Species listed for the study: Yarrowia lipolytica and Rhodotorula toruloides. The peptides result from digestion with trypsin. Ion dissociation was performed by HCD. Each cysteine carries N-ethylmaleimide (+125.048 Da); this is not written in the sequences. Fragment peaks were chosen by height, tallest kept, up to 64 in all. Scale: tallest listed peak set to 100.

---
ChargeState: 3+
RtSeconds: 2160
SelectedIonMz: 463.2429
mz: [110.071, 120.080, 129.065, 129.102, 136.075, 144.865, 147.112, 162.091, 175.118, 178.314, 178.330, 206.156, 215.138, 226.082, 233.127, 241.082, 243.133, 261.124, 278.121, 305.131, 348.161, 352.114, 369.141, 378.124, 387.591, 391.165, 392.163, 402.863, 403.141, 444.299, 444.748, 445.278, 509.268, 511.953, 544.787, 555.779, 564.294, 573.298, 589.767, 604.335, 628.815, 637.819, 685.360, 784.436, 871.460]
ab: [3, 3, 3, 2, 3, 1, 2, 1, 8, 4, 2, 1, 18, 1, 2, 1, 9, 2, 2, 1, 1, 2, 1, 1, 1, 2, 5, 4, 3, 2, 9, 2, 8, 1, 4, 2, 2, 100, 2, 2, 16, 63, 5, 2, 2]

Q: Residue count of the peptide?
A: Residues: 12.

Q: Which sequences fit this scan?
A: IEGAESVEEIRR 99%

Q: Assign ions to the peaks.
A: 175.12 is y1, 444.30 is y3, 444.75 is y7^2, 509.27 is y8^2, 544.79 is y9^2, 573.30 is y10^2, 637.82 is y11^2, 243.13 is b2, 685.36 is y5-NH3, 784.44 is y6-NH3, 871.46 is y7-NH3, 564.29 is y10-H2O^2, 628.82 is y11-H2O^2, 215.14 is a2, 129.07 is int(GA)

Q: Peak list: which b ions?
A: b2.

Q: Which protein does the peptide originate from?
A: U2 small nuclear ribonucleoprotein A' (RHTO0S_02e10616g, A0A061AHP5, Rhodotorula toruloides), residues 230 to 241; number of other genes with the same peptide: 1.

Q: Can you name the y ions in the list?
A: y1, y3, y7, y8, y9, y10 and y11.